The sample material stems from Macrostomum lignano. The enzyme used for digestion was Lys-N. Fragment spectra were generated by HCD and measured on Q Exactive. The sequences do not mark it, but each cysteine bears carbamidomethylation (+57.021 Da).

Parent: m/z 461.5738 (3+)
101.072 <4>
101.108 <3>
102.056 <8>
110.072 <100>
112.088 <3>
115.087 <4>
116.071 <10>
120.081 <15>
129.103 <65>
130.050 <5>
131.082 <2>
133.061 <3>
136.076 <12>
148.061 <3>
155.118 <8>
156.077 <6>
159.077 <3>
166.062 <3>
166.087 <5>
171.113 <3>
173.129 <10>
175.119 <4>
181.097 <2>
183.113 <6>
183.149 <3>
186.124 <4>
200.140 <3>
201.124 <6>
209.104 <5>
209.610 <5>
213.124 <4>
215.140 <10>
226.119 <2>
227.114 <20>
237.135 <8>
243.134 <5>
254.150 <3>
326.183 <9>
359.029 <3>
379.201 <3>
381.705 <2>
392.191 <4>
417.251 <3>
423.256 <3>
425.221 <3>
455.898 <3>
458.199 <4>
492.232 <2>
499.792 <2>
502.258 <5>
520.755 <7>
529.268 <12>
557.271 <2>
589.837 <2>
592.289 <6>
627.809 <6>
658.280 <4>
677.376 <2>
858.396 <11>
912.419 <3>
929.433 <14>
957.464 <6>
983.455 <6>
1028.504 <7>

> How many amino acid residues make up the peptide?
Residues: 13.

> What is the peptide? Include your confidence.
KASIAEARDDVHA, 0.99

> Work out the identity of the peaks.
110.072	imm(H)
227.114	y2
529.268	b10(2+)
326.183	y3
102.056	imm(E)
520.755	b10-NH3(2+)
592.289	y11(2+)
627.809	y12(2+)
983.455	y9
183.113	b2-NH3
209.104	y2-H2O
458.199	internal ARDD
392.191	y7(2+)
101.108	a1
200.140	b2
112.088	imm(R-NH3)
912.419	y8
455.898	precursor-NH3(3+)
492.232	y9(2+)

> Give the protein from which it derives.
Spectrin beta chain (BOX15_Mlig003403g1, A0A267EED9), residues 488 to 500; it is shared, with other genes numbering 1.

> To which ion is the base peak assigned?
m/z 110.072: imm(H), the immonium ion of histidine.

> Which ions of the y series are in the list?
y2, y3, y7, y8, y9, y11 and y12.